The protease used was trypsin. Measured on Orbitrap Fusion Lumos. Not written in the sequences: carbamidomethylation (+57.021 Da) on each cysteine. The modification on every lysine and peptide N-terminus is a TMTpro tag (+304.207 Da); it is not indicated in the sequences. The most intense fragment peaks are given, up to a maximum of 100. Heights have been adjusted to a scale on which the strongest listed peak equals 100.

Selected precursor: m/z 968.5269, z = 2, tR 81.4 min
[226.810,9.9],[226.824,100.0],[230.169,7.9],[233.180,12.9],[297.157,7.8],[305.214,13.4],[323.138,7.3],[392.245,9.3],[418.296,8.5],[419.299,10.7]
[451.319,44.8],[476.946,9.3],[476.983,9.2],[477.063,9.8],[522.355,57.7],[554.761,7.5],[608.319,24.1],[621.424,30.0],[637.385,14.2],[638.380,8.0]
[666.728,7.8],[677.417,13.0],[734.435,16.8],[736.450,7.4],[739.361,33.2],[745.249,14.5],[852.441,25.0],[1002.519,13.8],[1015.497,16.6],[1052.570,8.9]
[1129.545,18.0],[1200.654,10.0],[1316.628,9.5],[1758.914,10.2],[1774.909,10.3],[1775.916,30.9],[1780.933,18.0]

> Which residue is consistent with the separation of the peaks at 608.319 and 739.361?
Gap of 131.042 observed, consistent with residue mass 131.040 for methionine (M).

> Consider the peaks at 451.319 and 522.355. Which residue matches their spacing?
The two peaks differ by 71.036; this matches alanine (A), residue mass 71.037.

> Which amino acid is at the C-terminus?
Lysine, K.

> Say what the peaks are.
  451.32 y1
  522.36 y2
  621.42 y3
  392.25 b1
  608.32 b3
  739.36 b4
  852.44 b5
  1015.50 b6
  1129.55 b7
  305.21 cleaved tag

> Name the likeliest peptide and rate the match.
SSEMLYNWVAK, almost certain, 99%